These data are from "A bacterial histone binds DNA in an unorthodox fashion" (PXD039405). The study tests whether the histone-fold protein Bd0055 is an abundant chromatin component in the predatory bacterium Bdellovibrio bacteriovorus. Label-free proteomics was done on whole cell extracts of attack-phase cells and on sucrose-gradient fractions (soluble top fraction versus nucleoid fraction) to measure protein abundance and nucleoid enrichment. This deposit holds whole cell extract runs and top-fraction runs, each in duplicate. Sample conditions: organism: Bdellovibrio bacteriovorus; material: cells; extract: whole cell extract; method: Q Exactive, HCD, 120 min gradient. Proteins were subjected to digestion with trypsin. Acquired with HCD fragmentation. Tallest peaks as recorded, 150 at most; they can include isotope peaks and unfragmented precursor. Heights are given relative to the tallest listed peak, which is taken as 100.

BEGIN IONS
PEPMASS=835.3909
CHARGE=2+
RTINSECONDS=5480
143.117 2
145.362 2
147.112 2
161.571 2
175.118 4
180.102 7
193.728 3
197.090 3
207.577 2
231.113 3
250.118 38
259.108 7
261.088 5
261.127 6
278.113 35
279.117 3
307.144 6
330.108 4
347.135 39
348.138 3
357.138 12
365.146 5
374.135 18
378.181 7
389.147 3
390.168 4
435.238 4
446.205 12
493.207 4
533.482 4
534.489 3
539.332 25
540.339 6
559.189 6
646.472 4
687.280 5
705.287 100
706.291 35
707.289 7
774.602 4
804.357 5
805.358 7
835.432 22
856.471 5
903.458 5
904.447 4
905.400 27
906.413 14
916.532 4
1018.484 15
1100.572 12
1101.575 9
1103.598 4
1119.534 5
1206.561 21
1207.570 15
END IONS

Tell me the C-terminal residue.
K = lysine.

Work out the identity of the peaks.
y1 147.11, y2 307.14, y3 378.18, y4 493.21, y6 705.29, y7 804.36, y8 905.40, y9 1018.48, y10 1119.53, y11 1206.56, b2 278.11, b3 365.15, y6-H2O 687.28, b2-NH3 261.09, b3-H2O 347.14, b4-H2O 446.21, a2 250.12, b2 13C 279.12, b3-H2O 13C 348.14, y6 13C 706.29, y6 13C2 707.29, y11 13C 1207.57

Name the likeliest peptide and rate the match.
#1 NYSVSTITVPDDAC[Carbamidomethyl]K (99%)

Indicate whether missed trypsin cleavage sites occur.
Missed sites: 0.

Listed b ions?
b2 and b3.